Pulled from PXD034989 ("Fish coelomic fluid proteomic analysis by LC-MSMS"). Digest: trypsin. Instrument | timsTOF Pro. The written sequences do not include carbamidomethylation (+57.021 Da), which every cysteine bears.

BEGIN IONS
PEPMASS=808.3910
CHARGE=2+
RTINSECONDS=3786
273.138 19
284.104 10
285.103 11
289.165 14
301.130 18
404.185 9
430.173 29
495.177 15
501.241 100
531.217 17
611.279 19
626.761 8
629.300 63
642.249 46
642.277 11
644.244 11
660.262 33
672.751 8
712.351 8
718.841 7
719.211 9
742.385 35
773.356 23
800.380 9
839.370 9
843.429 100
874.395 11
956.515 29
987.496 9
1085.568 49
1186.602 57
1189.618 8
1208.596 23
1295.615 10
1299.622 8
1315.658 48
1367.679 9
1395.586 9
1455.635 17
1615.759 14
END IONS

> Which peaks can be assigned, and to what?
289.165: y3 | 404.185: y4 | 501.241: y5 | 629.300: y6 | 742.385: y7 | 843.429: y8 | 956.515: y9 | 1085.568: y10 | 1186.602: y11 | 1315.658: y12 | 301.130: b2 | 430.173: b3 | 531.217: b4 | 660.262: b5 | 773.356: b6 | 874.395: b7 | 987.496: b8 | 611.279: y6-H2O | 284.104: b2-NH3 | 642.249: b5-H2O | 273.138: a2

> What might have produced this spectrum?
NWETEITLQPDGGR
Est. probability: 0.99

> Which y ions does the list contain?
y3, y4, y5, y6, y7, y8, y9, y10, y11 and y12.